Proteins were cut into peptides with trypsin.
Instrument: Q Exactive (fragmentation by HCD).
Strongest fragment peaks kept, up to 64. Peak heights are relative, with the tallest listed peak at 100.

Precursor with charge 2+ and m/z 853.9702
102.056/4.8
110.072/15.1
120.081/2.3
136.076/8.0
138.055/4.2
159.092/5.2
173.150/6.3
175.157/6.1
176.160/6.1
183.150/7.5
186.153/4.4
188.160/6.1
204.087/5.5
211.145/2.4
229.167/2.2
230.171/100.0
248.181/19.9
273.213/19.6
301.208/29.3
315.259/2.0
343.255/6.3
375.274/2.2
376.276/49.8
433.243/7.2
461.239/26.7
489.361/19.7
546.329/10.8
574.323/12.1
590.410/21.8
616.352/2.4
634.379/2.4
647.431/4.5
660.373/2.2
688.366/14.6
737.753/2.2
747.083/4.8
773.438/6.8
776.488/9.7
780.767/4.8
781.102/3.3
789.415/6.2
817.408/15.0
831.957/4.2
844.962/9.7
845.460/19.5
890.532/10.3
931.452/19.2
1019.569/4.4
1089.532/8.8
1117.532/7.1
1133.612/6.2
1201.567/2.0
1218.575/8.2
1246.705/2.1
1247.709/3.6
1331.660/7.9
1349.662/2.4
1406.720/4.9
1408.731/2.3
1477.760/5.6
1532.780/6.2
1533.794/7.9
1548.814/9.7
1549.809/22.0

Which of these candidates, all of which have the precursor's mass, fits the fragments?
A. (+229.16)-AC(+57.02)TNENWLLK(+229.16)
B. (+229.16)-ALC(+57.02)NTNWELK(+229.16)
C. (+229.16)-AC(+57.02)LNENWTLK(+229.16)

The answer is C. In terms of matched b and y ions, the counts are 8 for A, 12 for B and 18 for C.

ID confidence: 99%
Ion assignments: 230.171 (tag ion), 376.276 (y1), 301.208 (b1), 461.239 (b2), 590.410 (y3), 489.361 (y2), 273.213 (a1), 845.460 (precursor-NH3 2+), 931.452 (b6), 817.408 (b5), 688.366 (b4), 574.323 (b3), 546.329 (a3), 890.532 (y5), 776.488 (y4), 844.962 (precursor-H2O 2+), 1089.532 (a7), 1218.575 (b8), 1331.660 (b9), 433.243 (a2), 1117.532 (b7), 789.415 (a5), 1133.612 (y7), 159.092 (Imm-W), 1406.720 (y9), 102.056 (Imm-E), 1019.569 (y6), 660.373 (a4), 1246.705 (y8)